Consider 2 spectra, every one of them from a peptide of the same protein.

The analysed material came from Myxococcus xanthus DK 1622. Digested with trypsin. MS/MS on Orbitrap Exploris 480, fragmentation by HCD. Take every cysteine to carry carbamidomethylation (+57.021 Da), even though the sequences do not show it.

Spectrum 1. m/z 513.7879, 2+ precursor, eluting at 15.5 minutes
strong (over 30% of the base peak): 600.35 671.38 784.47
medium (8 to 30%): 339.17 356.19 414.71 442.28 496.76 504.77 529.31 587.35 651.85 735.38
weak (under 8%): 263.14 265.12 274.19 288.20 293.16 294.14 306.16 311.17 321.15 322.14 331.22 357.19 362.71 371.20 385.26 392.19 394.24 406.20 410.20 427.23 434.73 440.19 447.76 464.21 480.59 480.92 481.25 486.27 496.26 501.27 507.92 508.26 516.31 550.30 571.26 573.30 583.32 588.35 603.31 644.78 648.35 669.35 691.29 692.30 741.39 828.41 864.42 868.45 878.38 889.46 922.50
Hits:
#1 NQLAASGPLR (confident)
Ions assigned: y2 = 288.20, b3-NH3 = 339.17, b3 = 356.19, y3 = 385.26, b4 = 427.23, y4 = 442.28, y9-H2O²⁺ = 447.76, y5 = 529.31, y6-NH3 = 583.32, y6 = 600.35, y7 = 671.38, y8 = 784.47

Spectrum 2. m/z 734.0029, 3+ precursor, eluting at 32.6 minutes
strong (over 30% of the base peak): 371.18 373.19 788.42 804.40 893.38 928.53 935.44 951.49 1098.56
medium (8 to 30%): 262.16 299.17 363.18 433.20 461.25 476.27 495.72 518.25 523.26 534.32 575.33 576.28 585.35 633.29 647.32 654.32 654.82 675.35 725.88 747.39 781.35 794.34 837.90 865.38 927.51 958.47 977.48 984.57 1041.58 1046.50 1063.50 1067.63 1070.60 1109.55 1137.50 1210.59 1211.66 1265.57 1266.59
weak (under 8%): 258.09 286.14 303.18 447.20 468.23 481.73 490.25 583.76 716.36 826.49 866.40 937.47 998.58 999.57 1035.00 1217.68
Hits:
#1 MDFDREVPFQMGGDVIGMR (confident)
Ions assigned: y3 = 363.18, int(PFQ) = 373.19, b7²⁺ = 447.20, y9²⁺ = 468.23, y4 = 476.27, b8²⁺ = 495.72, y10-H2O²⁺ = 523.26, y5 = 575.33, b10²⁺ = 633.29, y12²⁺ = 654.32, y7 = 747.39, y8 = 804.40, y15-NH3²⁺ = 837.90, b7 = 893.38, y9 = 935.44, y17²⁺ = 977.48, y18²⁺ = 1035.00, y10-NH3 = 1046.50, y10 = 1063.50, b9 = 1137.50, y11 = 1210.59, b10 = 1265.57
Apparently also in the isolation window: CPLFYLVDSAGAR, 2+, precursor 734.87. Ions: b2 = 258.09, y3 = 303.18, b3 = 371.18, y5 = 461.25, b4 = 518.25, y6 = 576.28, y7 = 675.35, y9 = 951.49, y10 = 1098.56

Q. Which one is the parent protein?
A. DAGKc domain-containing protein (MXAN_7193, Q1CWB7).

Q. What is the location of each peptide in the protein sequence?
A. NQLAASGPLR (157-166), MDFDREVPFQMGGDVIGMR (298-316).

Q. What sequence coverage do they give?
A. Of the 342 residues in the protein, the peptides cover 29, or 8%.